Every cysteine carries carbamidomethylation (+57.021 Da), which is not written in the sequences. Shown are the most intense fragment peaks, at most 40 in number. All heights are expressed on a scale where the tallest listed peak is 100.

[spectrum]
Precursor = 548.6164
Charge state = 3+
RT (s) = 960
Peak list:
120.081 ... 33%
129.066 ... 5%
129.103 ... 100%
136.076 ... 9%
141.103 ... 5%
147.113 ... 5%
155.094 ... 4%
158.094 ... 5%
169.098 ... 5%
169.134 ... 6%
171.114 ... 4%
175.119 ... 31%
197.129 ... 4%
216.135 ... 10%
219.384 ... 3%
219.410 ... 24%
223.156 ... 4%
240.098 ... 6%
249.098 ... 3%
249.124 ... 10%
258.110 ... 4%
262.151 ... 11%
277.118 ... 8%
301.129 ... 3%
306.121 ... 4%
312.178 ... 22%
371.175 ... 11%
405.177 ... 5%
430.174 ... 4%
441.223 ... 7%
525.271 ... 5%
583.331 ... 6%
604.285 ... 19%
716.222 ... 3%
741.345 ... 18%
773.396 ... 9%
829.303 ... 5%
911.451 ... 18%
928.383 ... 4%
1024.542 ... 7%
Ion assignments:
120.081,imm F
136.076,imm Y
158.094,y1-NH3
171.114,int(LG)
175.119,y1
216.135,b2
240.098,int(EQ-H2O)
249.124,int(FE-CO)
258.110,int(EQ)
277.118,int(FE)
301.129,int(HY)
312.178,y2
371.175,y5++
405.177,int(FEQ)
430.174,int(HYE)
441.223,y3
604.285,y4
741.345,y5
911.451,y7
1024.542,y8
Leading candidate: SKFEQLGIHYEHR [high]
Modified residues: none
Formula: C74H110N22O21
Precursor mass error: +3.5 ppm
Intensity explained: 52%
Bonds covered: 8 of 12
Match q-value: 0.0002
From protein: Isocitrate dehydrogenase [NADP], mitochondrial (IDP1, P21954)
Species: Saccharomyces cerevisiae
Neutral mass: 1642.827 Da
Order not shown by the fragments: S1-K2, F3-Q5, G7-I8

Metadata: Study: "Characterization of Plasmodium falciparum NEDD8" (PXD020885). The sample was sourced from Saccharomyces cerevisiae. Sample details: strain: BY4741; material: anti-HA immunoprecipitate of cell lysate; genotype: rub1 deletion expressing HA-tagged P. falciparum NEDD8; treatment: anti-HA immunoprecipitation; medium: YPD; extract: in-gel tryptic digest. Cleaved with trypsin. MS/MS on Q Exactive HF, fragmentation by HCD.